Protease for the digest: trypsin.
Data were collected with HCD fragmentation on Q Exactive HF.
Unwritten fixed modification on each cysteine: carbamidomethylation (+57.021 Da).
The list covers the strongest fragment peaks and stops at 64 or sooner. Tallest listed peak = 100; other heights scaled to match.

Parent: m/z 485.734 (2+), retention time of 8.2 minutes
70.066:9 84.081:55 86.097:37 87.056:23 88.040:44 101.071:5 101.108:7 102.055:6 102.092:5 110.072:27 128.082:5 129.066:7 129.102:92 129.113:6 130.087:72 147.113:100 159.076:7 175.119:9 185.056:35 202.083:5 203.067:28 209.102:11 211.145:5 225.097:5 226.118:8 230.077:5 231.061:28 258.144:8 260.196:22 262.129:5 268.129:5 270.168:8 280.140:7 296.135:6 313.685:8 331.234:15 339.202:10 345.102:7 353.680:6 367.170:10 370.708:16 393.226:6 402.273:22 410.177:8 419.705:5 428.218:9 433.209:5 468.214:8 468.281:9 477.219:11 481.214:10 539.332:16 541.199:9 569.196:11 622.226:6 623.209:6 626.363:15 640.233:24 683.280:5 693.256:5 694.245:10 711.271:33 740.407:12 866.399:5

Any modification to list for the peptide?
Negative.

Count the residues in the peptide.
9 residues long.

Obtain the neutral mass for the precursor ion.
Take the m/z, subtract 1.00728, multiply what remains by 2, and you get 969.453 Da.

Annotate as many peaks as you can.
147.11 y1, 129.10 y1-H2O, 130.09 y1-NH3, 84.08 K-NH3 immonium, 88.04 a1, 86.10 L/I immonium, 711.27 b7, 203.07 a2, 231.06 b2, 110.07 H immonium, 640.23 b6, 87.06 N immonium, 402.27 y4, 260.20 y2, 539.33 y5, 370.71 y7²⁺, 626.36 y6, 331.23 y3, 740.41 y7, 477.22 p-NH3²⁺, 569.20 b5, 209.10 int(HA), 694.25 b7-NH3, 367.17 int(SHAA), 428.22 y8²⁺, 541.20 a5, 313.69 y6²⁺, 410.18 int(NSHA), 270.17 y5²⁺, 280.14 int(HAA), 345.10 b3, 101.11 K immonium, 623.21 b6-NH3, 393.23 int(HAAL), 622.23 b6-H2O, 296.14 int(SHA), 419.71 y8-NH3²⁺, 202.08 int(NS), 230.08 int(DN), 693.26 b7-H2O, 683.28 a7, 225.10 int(SH)

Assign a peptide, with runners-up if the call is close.
DDNSHAALK
Confidence in the match: near certain

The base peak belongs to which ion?
The peak at m/z 147.113 belongs to y1, i.e. the last residue (K), charge 1+.

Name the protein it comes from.
Uncharacterized protein F37A4.1 (F37A4.1, P41879, Caenorhabditis elegans), residues 112 to 120.